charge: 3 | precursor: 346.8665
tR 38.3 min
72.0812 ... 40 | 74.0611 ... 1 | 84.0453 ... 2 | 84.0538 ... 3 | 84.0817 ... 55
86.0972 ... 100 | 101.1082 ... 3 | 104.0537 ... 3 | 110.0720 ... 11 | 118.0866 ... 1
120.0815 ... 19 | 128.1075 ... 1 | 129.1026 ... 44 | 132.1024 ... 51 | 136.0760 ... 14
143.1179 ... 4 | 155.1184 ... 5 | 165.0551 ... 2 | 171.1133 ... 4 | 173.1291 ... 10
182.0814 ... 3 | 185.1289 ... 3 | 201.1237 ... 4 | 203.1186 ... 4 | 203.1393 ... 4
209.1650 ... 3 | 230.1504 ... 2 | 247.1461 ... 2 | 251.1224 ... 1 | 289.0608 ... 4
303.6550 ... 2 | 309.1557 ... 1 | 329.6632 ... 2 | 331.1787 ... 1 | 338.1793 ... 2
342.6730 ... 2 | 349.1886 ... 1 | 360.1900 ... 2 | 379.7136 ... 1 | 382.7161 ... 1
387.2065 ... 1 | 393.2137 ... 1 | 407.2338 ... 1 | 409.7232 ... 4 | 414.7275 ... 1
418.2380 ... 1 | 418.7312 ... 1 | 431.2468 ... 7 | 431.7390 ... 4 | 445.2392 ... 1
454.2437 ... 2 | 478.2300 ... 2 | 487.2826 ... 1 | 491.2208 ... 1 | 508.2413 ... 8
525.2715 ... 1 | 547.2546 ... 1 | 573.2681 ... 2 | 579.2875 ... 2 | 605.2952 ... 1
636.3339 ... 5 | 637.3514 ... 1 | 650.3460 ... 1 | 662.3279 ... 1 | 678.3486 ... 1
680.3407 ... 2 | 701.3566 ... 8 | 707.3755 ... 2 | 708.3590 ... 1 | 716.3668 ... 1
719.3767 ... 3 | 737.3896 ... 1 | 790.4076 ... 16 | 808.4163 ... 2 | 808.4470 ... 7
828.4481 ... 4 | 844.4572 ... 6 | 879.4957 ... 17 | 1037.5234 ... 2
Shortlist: {"KTYDKTVAL": "99%"}
Calculated monoisotopic mass: 1037.5757 Da | Backbone bonds with an ion: 7 of 8 | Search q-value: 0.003 | Protein: 26S proteasome non-ATPase regulatory subunit 6 (PSMD6, Q15008) | Position in protein: 126-134
Marked peaks: 72.0812 [imm V], 74.0611 [imm T], 84.0817 [imm K-NH3], 86.0972 [imm L/I], 101.1082 [a1], 132.1024 [y1], 136.0760 [imm Y], 143.1179 [internal-VA-CO], 171.1133 [internal-VA], 173.1291 [internal-TV-CO], 185.1289 [y2-H2O], 201.1237 [internal-TV], 203.1393 [y2], 230.1504 [b2], 360.1900 [b6-H2O 2+], 393.2137 [b3], 409.7232 [b7-H2O 2+], 418.7312 [b7 2+], 445.2392 [b8-H2O 2+], 454.2437 [b8 2+], 491.2208 [b4-NH3], 508.2413 [b4], 636.3339 [b5], 719.3767 [b6-H2O], 737.3896 [b6]

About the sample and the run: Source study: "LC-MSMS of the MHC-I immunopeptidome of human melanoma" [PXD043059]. Sample origin: Homo sapiens. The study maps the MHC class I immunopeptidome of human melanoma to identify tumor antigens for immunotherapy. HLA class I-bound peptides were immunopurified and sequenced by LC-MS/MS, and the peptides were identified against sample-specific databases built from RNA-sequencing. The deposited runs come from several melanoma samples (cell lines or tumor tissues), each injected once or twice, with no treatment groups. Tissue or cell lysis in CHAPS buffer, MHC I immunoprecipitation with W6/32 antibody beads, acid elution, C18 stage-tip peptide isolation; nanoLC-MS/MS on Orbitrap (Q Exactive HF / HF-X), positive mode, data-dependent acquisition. Sample details: extract: MHC class I immunoprecipitated peptides. No protease step here; the peptides were measured undigested.